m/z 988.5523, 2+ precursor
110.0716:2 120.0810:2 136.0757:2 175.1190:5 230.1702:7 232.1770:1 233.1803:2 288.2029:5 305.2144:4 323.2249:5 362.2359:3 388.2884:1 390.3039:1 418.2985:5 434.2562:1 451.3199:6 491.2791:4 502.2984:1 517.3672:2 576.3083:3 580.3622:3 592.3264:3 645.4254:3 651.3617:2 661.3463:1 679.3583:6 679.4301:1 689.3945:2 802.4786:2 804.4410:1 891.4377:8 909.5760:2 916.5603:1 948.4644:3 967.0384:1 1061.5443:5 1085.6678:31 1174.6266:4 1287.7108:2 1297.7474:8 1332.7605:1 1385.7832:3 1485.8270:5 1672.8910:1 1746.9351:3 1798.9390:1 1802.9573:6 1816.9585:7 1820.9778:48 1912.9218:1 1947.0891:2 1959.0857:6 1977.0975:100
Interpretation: (tmtpro)-GETSPDGLLLLGSGLSR, high, 99%
Mods: a TMTpro tag on the N-terminus | Calculated mass: 1975.0911 Da | Explained intensity: 29% | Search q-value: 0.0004 | Taxon: Python bivittatus | Precursor neutral mass: 1975.090 Da
Interpreted peaks:
110.0716 2 ?
120.0810 2 ?
136.0757 2 ?
175.1190 5 y1
230.1702 7 ?
232.1770 1 ?
233.1803 2 ?
288.2029 5 ?
305.2144 4 whole tag
323.2249 5 ?
362.2359 3 b1
388.2884 1 ?
390.3039 1 ?
418.2985 5 ?
434.2562 1 ?
451.3199 6 ?
491.2791 4 b2
502.2984 1 ?
517.3672 2 ?
576.3083 3 y6
580.3622 3 ?
592.3264 3 b3
645.4254 3 ?
651.3617 2 a4
661.3463 1 b4-H2O
679.3583 6 b4
679.4301 1 ?
689.3945 2 y7
802.4786 2 y8
804.4410 1 ?
891.4377 8 b6
909.5760 2 ?
916.5603 1 ?
948.4644 3 b7
967.0384 1 ?
1061.5443 5 b8
1085.6678 31 y11
1174.6266 4 b9
1287.7108 2 b10
1297.7474 8 y13
1332.7605 1 ?
1385.7832 3 ?
1485.8270 5 y15
1672.8910 1 ?
1746.9351 3 ?
1798.9390 1 ?
1802.9573 6 ?
1816.9585 7 ?
1820.9778 48 ?
1912.9218 1 ?
1947.0891 2 ?
1959.0857 6 ?
1977.0975 100 ?

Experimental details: Material from Python bivittatus was analysed. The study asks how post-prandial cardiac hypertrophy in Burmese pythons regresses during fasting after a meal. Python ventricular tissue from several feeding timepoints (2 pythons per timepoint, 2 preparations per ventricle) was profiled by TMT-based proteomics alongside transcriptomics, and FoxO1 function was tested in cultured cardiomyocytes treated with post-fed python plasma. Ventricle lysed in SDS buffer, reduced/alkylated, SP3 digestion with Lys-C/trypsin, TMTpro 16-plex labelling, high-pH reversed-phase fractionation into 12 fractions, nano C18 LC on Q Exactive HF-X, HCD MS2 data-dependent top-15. The proteins were cleaved with trypsin. MS/MS acquired on Q Exactive HF-X. Charge deconvolution was applied to those fragments whose charge was readable.